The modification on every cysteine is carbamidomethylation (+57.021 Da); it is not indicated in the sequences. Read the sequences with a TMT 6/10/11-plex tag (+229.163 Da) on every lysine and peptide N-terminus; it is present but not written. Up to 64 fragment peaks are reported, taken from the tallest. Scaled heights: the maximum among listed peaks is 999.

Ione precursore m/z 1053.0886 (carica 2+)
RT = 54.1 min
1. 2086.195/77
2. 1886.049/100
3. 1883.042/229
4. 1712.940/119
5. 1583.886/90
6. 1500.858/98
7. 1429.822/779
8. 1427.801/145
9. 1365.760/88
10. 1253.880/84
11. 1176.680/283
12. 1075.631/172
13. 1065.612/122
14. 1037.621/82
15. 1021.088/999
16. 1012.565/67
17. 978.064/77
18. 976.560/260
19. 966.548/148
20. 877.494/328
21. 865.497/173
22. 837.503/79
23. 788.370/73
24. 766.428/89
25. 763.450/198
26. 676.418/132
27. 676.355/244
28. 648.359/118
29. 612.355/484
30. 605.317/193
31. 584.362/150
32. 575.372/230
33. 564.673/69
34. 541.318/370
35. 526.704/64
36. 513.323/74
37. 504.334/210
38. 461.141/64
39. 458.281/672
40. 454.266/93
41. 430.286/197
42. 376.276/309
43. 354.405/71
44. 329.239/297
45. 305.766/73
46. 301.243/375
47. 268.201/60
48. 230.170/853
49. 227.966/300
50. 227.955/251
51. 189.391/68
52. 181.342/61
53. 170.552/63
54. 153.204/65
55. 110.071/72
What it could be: {"VEM[Oxidation]APGVTVVNSTAQK": 0.99}
PTMs: oxidation on M3
Theoretical neutral mass: 2104.1604 Da
Backbone bonds with an ion: 13 of 15
Protein match: Large ribosomal subunit protein uL6 (RpL9, P50882)
Location: 124-139
Organism: Drosophila melanogaster
Peak labels:
1. 2086.195/77 [unassigned]
2. 1886.049/100 [unassigned]
3. 1883.042/229 [unassigned]
4. 1712.940/119 [y15-CH4SO]
5. 1583.886/90 [y14-CH4SO]
6. 1500.858/98 [y13]
7. 1429.822/779 [y12]
8. 1427.801/145 [unassigned]
9. 1365.760/88 [b12-CH4SO]
10. 1253.880/84 [unassigned]
11. 1176.680/283 [y9]
12. 1075.631/172 [y8]
13. 1065.612/122 [b9-CH4SO]
14. 1037.621/82 [unassigned]
15. 1021.088/999 [precursor-CH4SO++]
16. 1012.565/67 [unassigned]
17. 978.064/77 [unassigned]
18. 976.560/260 [y7]
19. 966.548/148 [b8-CH4SO]
20. 877.494/328 [y6]
21. 865.497/173 [b7-CH4SO]
22. 837.503/79 [unassigned]
23. 788.370/73 [unassigned]
24. 766.428/89 [b6-CH4SO]
25. 763.450/198 [y5]
26. 676.418/132 [y4]
27. 676.355/244 [b4]
28. 648.359/118 [a4]
29. 612.355/484 [b4-CH4SO]
30. 605.317/193 [b3]
31. 584.362/150 [unassigned]
32. 575.372/230 [y3]
33. 564.673/69 [unassigned]
34. 541.318/370 [b3-CH4SO]
35. 526.704/64 [unassigned]
36. 513.323/74 [unassigned]
37. 504.334/210 [y2]
38. 461.141/64 [unassigned]
39. 458.281/672 [b2]
40. 454.266/93 [PGVTV internal]
41. 430.286/197 [a2]
42. 376.276/309 [y1]
43. 354.405/71 [unassigned]
44. 329.239/297 [b1]
45. 305.766/73 [unassigned]
46. 301.243/375 [a1]
47. 268.201/60 [unassigned]
48. 230.170/853 [intact tag]
49. 227.966/300 [unassigned]
50. 227.955/251 [unassigned]
51. 189.391/68 [unassigned]
52. 181.342/61 [unassigned]
53. 170.552/63 [unassigned]
54. 153.204/65 [unassigned]
55. 110.071/72 [unassigned]

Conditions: This one is from Drosophila melanogaster. Sample details: material: embryos; time: 18-24 h after egg laying; extract: anti-HA immunoprecipitation; mixed conditions: BRWD3-HA IP and Oregon-R control IP, 3 replicates each. Protein cleavage by trypsin. Acquisition: HCD on Orbitrap Fusion.